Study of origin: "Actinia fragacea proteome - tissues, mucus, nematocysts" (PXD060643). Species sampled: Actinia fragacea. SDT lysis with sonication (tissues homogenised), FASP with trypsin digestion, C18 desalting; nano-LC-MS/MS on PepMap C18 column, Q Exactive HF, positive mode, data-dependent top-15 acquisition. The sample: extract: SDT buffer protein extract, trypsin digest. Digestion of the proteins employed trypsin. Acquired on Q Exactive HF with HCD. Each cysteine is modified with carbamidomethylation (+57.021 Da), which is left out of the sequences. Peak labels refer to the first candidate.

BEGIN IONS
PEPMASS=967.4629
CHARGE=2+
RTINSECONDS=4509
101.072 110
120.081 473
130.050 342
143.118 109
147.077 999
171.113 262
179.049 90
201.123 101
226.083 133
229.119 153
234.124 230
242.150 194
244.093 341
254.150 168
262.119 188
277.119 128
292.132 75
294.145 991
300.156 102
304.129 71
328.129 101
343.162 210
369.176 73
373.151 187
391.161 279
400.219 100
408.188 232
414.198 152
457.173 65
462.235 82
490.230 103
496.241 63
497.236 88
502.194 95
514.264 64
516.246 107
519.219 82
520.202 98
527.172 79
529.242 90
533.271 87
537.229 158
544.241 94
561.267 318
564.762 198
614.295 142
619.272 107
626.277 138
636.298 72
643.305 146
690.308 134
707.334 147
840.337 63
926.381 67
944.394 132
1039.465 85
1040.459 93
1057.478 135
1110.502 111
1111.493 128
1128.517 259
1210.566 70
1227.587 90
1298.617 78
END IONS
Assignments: 147.077 y1, 294.145 y2, 120.081 imm(F), 130.050 y1-17, 244.093 internal-NE, 391.161 y3-17, 171.113 internal-AV, 1128.517 b11, 408.188 y3, 234.124 internal-NF-28, 343.162 internal-VEN, 242.150 internal-LQ, 262.119 internal-NF, 254.150 b3-18, 537.229 y4, 229.119 internal-VE, 414.198 internal-AVEN, 707.334 y6, 643.305 b6, 626.277 b6-17, 1057.478 b10, 690.308 y6-17, 226.083 internal-NE-18, 944.394 b9, 277.119 y2-17, 1111.493 b11-17, 1110.502 b11-18, 101.072 imm(Q), 143.118 internal-AV-28, 619.272 y5-17, 490.230 internal-VENF, 300.156 internal-AVE, 201.123 internal-SL, 400.219 b4, 520.202 y4-17, 1040.459 b10-17, 1227.587 b12, 497.236 b5-17, 1039.465 b10-18, 519.219 y4-18, 1298.617 b13, 636.298 y5, 1210.566 b12-17, 926.381 b9-18, 514.264 b5
Assignment: ASLQNEGDELAVAVENFQ
Reliability: 0.99
Mods: none; Chemical formula: C82H128N22O32; Theoretical neutral mass: 1932.9065 Da; Precursor mass error: +2.5 ppm; Backbone bonds with an ion: 12 of 17; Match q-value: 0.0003; Measured neutral mass: 1932.911 Da; Specificity: one end was not made by the enzyme; Residues the ladder does not order: A1-Q4, G7-E9